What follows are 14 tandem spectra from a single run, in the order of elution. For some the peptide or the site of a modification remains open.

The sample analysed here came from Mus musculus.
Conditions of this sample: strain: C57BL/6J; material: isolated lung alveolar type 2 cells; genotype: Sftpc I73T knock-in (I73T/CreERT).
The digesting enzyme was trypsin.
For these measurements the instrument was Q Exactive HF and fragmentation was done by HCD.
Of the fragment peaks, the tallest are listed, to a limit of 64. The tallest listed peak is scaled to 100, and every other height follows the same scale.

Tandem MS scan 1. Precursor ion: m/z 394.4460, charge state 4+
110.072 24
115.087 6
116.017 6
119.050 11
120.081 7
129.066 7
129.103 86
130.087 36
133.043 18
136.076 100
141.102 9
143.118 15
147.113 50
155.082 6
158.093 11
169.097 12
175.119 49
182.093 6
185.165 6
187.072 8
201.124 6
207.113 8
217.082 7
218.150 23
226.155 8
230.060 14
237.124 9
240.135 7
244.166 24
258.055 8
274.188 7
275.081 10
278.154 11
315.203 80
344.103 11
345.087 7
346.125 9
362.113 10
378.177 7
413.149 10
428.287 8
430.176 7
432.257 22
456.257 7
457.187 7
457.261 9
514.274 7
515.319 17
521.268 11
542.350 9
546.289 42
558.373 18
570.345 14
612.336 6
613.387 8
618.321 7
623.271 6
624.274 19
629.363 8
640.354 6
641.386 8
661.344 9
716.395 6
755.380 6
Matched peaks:
ion	m/z
imm H	110.072
imm Y	136.076
y1-NH3	158.093
y1	175.119
b2-H2O	182.093
y3	432.257
y5	640.354
y6	755.380
Suggested sequence: QAGEVTYADAHKER
Est. probability: 90%
Molecular formula: C66H103N21O24

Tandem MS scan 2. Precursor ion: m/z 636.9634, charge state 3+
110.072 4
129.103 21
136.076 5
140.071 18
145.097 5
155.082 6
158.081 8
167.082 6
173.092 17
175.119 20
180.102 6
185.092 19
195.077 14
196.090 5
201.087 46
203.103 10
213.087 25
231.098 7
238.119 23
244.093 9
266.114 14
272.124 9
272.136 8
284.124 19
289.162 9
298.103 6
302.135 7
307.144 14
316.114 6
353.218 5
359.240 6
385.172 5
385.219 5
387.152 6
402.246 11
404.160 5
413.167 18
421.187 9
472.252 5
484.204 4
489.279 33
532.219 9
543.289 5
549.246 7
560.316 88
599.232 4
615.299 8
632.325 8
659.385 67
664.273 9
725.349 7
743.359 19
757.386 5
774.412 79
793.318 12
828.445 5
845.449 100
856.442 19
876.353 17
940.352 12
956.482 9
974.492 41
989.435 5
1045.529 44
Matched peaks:
ion	m/z
y1-H2O	129.103
y2	307.144
b3-H2O	353.218
y3-NH3	404.160
y3	421.187
y4-NH3	532.219
y4	549.246
b5	615.299
y5	664.273
b6-H2O	725.349
b6	743.359
y6	793.318
a7	828.445
b7	856.442
y7-CH4SO	876.353
y7	940.352
y8-CH4SO	989.435
Suggested sequence: KLEEDQIIM(ox)EDQNC(cam)K
Est. probability: 90%
Molecular formula: C77H129N21O31S2

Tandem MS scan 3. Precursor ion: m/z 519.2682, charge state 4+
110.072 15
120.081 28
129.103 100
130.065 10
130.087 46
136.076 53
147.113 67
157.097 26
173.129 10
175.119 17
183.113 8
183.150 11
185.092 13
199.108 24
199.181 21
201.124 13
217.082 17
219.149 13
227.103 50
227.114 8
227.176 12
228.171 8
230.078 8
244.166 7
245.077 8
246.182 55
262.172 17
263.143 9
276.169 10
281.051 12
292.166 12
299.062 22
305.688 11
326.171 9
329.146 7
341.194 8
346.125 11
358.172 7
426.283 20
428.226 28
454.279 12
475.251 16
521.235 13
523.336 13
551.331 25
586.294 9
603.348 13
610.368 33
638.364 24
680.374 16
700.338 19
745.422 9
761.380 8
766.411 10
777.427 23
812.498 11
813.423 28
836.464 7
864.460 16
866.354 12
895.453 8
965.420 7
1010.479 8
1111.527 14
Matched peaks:
ion	m/z
y1-H2O	129.103
y1-NH3	130.087
imm Y	136.076
y1	147.113
a2	157.097
b2	185.092
y2-H2O	228.171
y2	246.182
b5++	263.143
internal-PEV	326.171
internal-NDV	329.146
internal-PSR	341.194
internal-TDE	346.125
internal-KND	358.172
b4	428.226
internal-SRPL	454.279
y4	475.251
internal-YKND	521.235
internal-PSRPL	551.331
y5	603.348
a6	610.368
b6	638.364
y6	766.411
a8	836.464
b8	864.460
y7	895.453
y8	1010.479
y9	1111.527
Suggested sequence: SPSRPLPEVTDEYKNDVK
Est. probability: 99%
Molecular formula: C90H144N24O32

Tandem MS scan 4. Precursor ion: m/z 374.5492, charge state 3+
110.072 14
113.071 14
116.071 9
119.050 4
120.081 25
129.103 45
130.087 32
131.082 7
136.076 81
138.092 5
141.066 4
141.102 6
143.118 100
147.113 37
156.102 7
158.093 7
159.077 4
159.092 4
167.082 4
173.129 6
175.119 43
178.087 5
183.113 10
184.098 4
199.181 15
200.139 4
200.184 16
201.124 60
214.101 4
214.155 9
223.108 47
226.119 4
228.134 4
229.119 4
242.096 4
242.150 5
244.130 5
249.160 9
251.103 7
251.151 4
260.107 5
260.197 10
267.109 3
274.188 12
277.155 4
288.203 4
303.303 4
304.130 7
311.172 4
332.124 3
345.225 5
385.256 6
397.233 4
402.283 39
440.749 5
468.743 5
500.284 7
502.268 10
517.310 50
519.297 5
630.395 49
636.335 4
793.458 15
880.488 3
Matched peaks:
ion	m/z
y1-H2O	129.103
y1-NH3	130.087
imm Y	136.076
y1	147.113
b3-H2O	311.172
y6++	397.233
y5	630.395
y6	793.458
Suggested sequence: ITNYVVERK
Est. probability: 80%
Could also be: ITNYVEVRK, probability 5%
The peaks leave doubt about the order of one residue pair.

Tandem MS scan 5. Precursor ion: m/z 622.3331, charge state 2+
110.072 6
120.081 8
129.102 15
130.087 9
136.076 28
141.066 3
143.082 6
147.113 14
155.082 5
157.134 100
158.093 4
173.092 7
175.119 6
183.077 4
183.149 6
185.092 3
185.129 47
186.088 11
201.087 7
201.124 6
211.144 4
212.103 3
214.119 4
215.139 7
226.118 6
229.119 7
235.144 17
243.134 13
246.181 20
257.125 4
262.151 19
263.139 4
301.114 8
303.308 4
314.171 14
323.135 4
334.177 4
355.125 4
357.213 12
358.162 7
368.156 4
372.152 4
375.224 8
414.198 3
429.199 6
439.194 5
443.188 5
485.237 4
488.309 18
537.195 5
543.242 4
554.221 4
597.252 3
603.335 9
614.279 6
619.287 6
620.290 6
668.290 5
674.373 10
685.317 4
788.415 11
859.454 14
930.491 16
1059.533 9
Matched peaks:
ion	m/z
y1-H2O	129.102
y1-NH3	130.087
internal-AA	143.082
y1	147.113
a2	157.134
internal-AN-CO	158.093
internal-EA-CO	173.092
internal-EA-H2O	183.077
b2	185.129
internal-AN	186.088
internal-EA	201.087
internal-DL-CO	201.124
internal-LE-CO	215.139
internal-DL	229.119
internal-LE	243.134
y2	246.181
internal-AAN	257.125
internal-NAD	301.114
b3	314.171
y3-H2O	357.213
internal-DLE	358.162
internal-ANAD	372.152
y3	375.224
internal-NADL	414.198
internal-ADLE	429.199
y4	488.309
y5	603.335
y6	674.373
y7	788.415
y8	859.454
y9	930.491
y10	1059.533
Suggested sequence: ALEAANADLEVK
Est. probability: 95%
Molecular formula: C53H90N14O20

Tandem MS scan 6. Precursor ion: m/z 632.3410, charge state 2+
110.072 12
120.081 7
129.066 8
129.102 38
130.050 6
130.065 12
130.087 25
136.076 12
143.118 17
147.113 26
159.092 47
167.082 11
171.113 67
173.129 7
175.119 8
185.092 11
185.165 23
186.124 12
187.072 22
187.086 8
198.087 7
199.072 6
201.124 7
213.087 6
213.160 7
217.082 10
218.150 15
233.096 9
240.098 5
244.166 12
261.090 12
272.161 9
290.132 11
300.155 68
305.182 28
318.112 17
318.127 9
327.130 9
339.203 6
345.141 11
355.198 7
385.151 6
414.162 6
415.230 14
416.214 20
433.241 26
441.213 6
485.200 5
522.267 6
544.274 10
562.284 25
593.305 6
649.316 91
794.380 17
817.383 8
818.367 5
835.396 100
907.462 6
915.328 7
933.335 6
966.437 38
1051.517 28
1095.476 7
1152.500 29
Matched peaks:
ion	m/z
imm Y	136.076
y1	175.119
a2	185.165
b2	213.160
b4-H2O	339.203
y4	522.267
y5	593.305
y7	794.380
y8	907.462
y10	1051.517
Suggested sequence: LVGSLSNAYSPR
Est. probability: 90%
Molecular formula: C55H90N16O18

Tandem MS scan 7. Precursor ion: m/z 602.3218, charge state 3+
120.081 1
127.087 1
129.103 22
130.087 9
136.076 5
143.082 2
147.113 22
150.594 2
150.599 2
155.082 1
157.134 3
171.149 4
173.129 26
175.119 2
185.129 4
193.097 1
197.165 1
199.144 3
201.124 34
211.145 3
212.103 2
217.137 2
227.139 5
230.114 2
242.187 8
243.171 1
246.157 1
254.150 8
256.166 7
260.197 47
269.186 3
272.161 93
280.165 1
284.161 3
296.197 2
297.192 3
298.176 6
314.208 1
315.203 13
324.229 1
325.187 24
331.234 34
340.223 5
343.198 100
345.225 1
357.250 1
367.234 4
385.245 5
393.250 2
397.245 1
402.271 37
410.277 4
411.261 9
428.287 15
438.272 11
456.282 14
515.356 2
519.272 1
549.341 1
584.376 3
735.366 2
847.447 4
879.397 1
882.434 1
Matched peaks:
ion	m/z
a2	171.149
y1	175.119
b2	199.144
y4	519.272
y8	847.447
Suggested sequence: VVMITGDNKGTAVAIC(cam)R
Est. probability: 90%
Molecular formula: C75H133N23O24S2

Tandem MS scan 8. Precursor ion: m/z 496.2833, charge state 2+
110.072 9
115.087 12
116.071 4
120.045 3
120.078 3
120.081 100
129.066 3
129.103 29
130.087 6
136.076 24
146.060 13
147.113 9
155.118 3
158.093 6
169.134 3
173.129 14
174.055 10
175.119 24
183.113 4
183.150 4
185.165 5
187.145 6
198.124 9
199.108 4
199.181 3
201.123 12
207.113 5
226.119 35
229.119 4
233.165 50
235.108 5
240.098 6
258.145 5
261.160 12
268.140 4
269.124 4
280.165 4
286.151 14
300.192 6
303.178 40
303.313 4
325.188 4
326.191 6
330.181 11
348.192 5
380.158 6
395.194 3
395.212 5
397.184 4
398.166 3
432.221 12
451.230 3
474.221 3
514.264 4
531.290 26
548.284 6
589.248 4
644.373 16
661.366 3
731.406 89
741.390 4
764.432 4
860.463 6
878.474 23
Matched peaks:
ion	m/z
imm F	120.081
y1-NH3	158.093
internal-SI-CO	173.129
y1	175.119
internal-SI-H2O	183.113
internal-SI	201.123
internal-FS-CO	207.113
internal-VE	229.119
a2	233.165
internal-FS	235.108
b2	261.160
y2-NH3	286.151
internal-SIV	300.192
y2	303.178
b3-H2O	330.181
b3	348.192
y3	432.221
y4-NH3	514.264
y4	531.290
y5	644.373
y6	731.406
y7-H2O	860.463
y7	878.474
Suggested sequence: IFSIVEQR
Est. probability: 99%
Molecular formula: C45H74N12O13

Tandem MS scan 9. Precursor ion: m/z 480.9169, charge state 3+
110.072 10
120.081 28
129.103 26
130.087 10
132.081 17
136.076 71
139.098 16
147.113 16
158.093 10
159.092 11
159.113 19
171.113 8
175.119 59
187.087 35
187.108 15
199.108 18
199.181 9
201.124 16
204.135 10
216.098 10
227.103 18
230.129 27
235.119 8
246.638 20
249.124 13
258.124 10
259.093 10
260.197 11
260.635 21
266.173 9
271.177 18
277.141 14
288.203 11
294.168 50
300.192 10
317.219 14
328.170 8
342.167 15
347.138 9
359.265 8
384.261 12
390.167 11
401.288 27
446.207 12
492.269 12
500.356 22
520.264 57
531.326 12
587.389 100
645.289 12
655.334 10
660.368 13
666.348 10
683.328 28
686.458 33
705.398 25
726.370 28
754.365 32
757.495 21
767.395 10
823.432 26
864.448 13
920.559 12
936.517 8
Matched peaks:
ion	m/z
imm F	120.081
imm Y	136.076
y1-NH3	158.093
y1	175.119
a2	201.124
y4	531.326
y5	660.368
y6	823.432
y7	936.517
Suggested sequence: VEEFLYEKLDR
Est. probability: 99%
Molecular formula: C66H101N15O21
Probably mixed in: RHPEYAVSVLLR [z=3] - y2 288.203, b2 294.168, y3 401.288, y4 500.356, b4 520.264, y5 587.389, b5 683.328, y6 686.458, b6 754.365, y7 757.495, y8 920.559

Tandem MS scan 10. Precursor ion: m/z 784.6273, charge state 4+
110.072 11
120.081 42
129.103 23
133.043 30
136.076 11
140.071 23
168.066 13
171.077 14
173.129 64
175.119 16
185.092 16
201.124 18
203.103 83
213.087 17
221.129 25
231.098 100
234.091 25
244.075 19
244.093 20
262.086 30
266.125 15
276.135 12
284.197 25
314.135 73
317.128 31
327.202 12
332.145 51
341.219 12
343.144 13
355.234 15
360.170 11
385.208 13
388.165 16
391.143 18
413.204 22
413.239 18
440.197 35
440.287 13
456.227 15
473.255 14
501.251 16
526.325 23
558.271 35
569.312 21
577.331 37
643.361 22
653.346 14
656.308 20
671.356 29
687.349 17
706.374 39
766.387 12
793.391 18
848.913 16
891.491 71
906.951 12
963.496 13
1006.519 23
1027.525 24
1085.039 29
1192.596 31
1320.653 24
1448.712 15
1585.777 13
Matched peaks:
ion	m/z
imm H	110.072
imm F	120.081
imm C(cam)	133.043
internal-TV-CO	173.129
y1	175.119
internal-TV	201.124
a2	203.103
b2-H2O	213.087
b2	231.098
internal-C(cam)T-CO	234.091
internal-C(cam)T-H2O	244.075
internal-QD	244.093
internal-C(cam)T	262.086
internal-QH	266.125
internal-FQ	276.135
internal-ALV	284.197
b3-H2O	314.135
b3	332.145
internal-LVQ	341.219
b4-H2O	413.204
y5	577.331
y6	706.374
y20+++	766.387
y13++	793.391
y14-NH3++	848.913
y8	891.491
y15++	906.951
y16++	963.496
y9	1006.519
y18++	1027.525
y19++	1085.039
y10	1192.596
y11	1320.653
y12	1448.712
y13	1585.777
Suggested sequence: TETVC(cam)TFQDGALVQHQQWDGKESTITR
Est. probability: 99%
Molecular formula: C133H207N39O47S

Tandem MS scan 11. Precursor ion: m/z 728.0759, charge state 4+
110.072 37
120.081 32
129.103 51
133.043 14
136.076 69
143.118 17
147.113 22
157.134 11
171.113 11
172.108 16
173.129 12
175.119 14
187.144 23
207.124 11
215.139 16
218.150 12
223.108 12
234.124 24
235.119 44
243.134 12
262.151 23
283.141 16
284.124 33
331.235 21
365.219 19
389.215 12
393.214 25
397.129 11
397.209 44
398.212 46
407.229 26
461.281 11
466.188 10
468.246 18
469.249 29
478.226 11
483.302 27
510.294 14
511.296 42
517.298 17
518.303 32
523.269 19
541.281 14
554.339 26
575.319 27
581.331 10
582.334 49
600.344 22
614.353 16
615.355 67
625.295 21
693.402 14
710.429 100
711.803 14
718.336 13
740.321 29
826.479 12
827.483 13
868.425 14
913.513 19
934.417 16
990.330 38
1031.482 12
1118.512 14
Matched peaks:
ion	m/z
imm F	120.081
imm C(cam)	133.043
imm Y	136.076
y1	175.119
y2	262.151
internal-PGQ	283.141
b4-NH3	393.214
y4	478.226
b5-H2O	523.269
b5	541.281
y5	625.295
y12++	711.803
y6	740.321
y7	868.425
y8	1031.482
y9	1118.512
Suggested sequence: QPAIMPGQSYGLEDGSC(cam)SYKDFSESR
Est. probability: 90%
Molecular formula: C123H185N33O45S2

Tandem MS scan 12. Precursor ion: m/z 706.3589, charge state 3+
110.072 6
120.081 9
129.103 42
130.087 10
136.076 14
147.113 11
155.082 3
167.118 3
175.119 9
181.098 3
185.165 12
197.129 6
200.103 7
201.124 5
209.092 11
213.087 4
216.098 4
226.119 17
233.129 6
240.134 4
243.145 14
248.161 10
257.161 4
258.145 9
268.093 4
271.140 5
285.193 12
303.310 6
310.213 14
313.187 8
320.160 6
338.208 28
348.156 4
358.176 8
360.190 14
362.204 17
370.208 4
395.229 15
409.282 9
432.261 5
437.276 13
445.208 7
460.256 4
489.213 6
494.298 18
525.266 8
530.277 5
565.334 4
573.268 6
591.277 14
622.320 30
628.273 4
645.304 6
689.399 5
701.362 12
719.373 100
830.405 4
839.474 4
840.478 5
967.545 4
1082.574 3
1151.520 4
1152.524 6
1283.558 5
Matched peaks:
ion	m/z
y1-H2O	129.103
y1-NH3	130.087
imm Y	136.076
y1	147.113
a2	197.129
internal-SQ	216.098
internal-NK	243.145
y2-H2O	257.161
y2-NH3	258.145
internal-GVN	271.140
a3	310.213
b3	338.208
internal-PYS	348.156
internal-PPY	358.176
y6++	360.190
y3	362.204
internal-VGVN	370.208
a4	409.282
b4	437.276
internal-PPYS	445.208
internal-NKMD	489.213
b5	494.298
y4	525.266
internal-PPYSQ	573.268
y5	622.320
b7-H2O	689.399
y6-H2O	701.362
y6	719.373
y7-H2O	830.405
y10	1151.520
y10 iso1	1152.524
Suggested sequence: (pyro)-QLIVGVNKMDSTEPPYSQK
Est. probability: 99%
Molecular formula: C93H149N23O31S

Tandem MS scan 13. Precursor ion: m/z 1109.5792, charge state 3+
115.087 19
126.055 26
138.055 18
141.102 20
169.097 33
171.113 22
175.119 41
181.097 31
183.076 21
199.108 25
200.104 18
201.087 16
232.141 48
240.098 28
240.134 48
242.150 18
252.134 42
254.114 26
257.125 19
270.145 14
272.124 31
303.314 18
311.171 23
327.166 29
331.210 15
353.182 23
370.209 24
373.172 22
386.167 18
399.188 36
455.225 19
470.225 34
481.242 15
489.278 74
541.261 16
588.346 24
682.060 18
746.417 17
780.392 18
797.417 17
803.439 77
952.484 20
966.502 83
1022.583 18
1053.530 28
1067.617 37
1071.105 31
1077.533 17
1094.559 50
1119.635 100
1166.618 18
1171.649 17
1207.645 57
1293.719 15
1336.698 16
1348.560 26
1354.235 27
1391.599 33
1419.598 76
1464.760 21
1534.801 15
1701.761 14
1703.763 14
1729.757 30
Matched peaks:
ion	m/z
y1	175.119
y2	232.141
internal-PTQ	327.166
y3	331.210
internal-QQI	370.209
internal-DAQA	386.167
internal-PTQQ	455.225
y5	489.278
y6	588.346
y8	746.417
b7-NH3	780.392
b7	797.417
y9	803.439
y10	966.502
b9	1053.530
y11-NH3	1077.533
y11	1094.559
b10	1166.618
y12	1207.645
y15	1534.801
Suggested sequence: ITPTQQQQQIQLDAQAAQQLQYGGTVGTVGR
Est. probability: 90%
Molecular formula: C141H232N44O49

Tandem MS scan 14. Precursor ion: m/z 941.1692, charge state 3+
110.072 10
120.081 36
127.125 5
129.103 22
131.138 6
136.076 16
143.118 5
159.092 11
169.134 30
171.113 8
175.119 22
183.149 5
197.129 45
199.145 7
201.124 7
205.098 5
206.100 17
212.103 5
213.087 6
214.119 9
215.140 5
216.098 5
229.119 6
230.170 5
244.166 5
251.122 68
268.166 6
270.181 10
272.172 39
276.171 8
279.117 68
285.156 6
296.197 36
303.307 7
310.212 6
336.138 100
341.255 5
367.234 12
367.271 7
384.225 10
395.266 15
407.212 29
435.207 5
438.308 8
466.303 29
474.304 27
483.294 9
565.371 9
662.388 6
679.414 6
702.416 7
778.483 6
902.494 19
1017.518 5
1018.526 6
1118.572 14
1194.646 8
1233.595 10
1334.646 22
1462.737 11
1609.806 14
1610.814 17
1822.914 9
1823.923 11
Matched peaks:
ion	m/z
imm F	120.081
internal-VA-CO	143.118
internal-VP-CO	169.134
internal-VA	171.113
y1	175.119
internal-VP	197.129
internal-VV	199.145
internal-LD-CO	201.124
internal-FG	205.098
internal-VN	214.119
internal-LD	229.119
a2	251.122
internal-VVA	270.181
internal-FK	276.171
b2	279.117
internal-AVN	285.156
internal-VPV	296.197
b3	336.138
internal-VAVN	384.225
internal-VPVV	395.266
a4	407.212
b4	435.207
internal-PVVVA	466.303
y4	474.304
internal-PVVVAV	565.371
y6	702.416
y8	902.494
y9	1017.518
y9 iso1	1018.526
y10	1118.572
y11	1233.595
y12	1334.646
y13	1462.737
y14	1609.806
y14 iso1	1610.814
y16	1822.914
y16 iso1	1823.923
Suggested sequence: MFGVPVVVAVNVFKTDTDAELDLVSR
Est. probability: 99%
Molecular formula: C127H205N31O39S